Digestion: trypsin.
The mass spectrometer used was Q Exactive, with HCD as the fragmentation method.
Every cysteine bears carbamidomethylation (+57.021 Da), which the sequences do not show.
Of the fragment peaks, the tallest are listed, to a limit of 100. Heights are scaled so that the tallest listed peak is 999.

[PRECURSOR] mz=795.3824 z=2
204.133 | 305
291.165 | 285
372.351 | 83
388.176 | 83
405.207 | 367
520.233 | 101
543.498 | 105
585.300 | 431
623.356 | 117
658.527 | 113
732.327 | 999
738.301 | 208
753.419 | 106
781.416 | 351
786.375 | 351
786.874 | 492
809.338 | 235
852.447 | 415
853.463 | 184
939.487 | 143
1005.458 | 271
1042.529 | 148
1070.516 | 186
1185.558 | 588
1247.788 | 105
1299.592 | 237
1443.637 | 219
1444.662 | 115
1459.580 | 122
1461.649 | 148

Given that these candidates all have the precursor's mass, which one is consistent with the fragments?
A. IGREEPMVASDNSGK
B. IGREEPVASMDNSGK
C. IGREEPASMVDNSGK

B, that is, IGREEPVASMDNSGK. Compare the matched b and y ions: 10 for A, 15 for B and 10 for C.

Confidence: high
Peaks accounted for: 1185.558: b11 | 786.874: parent-NH3 2+ | 585.300: b5 | 852.447: b8 | 405.207: y4 | 786.375: parent-H2O 2+ | 781.416: b7 | 204.133: y2 | 291.165: y3 | 1005.458: y10 | 1299.592: b12 | 809.338: y8 | 1443.637: b14 | 738.301: y7 | 1070.516: b10 | 1042.529: a10 | 939.487: b9 | 753.419: a7 | 520.233: y5 | 388.176: y4-NH3